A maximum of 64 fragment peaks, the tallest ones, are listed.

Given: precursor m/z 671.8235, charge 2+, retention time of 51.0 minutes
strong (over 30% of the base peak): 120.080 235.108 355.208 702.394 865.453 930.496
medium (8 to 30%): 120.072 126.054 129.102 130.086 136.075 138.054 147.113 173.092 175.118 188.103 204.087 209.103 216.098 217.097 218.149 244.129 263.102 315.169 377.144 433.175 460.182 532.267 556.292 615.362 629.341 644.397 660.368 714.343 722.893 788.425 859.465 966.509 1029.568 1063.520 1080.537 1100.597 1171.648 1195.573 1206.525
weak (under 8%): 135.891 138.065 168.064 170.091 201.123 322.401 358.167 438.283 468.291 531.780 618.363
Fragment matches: 120.080 [immonium F], 129.102 [y1-H2O], 130.086 [y1-NH3], 136.075 [immonium Y], 147.113 [y1], 188.103 [int NT-CO], 201.123 [y2-NH3], 209.103 [int HA], 216.098 [int NT], 218.149 [y2], 235.108 [a2], 263.102 [b2], 355.208 [y3], 377.144 [b3], 460.182 [b4-H2O], 468.291 [y4], 532.267 [y9-NH3^2], 615.362 [y5], 702.394 [y6], 865.453 [y7], 966.509 [y8], 1063.520 [y9-NH3], 1080.537 [y9], 1195.573 [y10]
Suggested sequence: FDNTYSFIHAK
Posterior probability: 0.99
Modifications: none | Monoisotopic mass: 1341.6354 Da | Precursor error: -2.2 ppm | Explained intensity: 56% | Backbone bonds with an ion: 10 of 10 | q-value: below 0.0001 | Protein match: SEC14-like protein 2 (SEC14L2, O76054) | Species: Homo sapiens | Measured neutral mass: 1341.632 Da

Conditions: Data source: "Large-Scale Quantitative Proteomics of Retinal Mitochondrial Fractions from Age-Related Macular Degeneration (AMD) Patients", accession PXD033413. Origin (species): Homo sapiens. The sample: material: retinal pigment epithelium, organelle-enriched fraction; clinical group: early AMD (Minnesota Grading System stage 2). For digestion, trypsin was used. Data acquired on Orbitrap Fusion Lumos.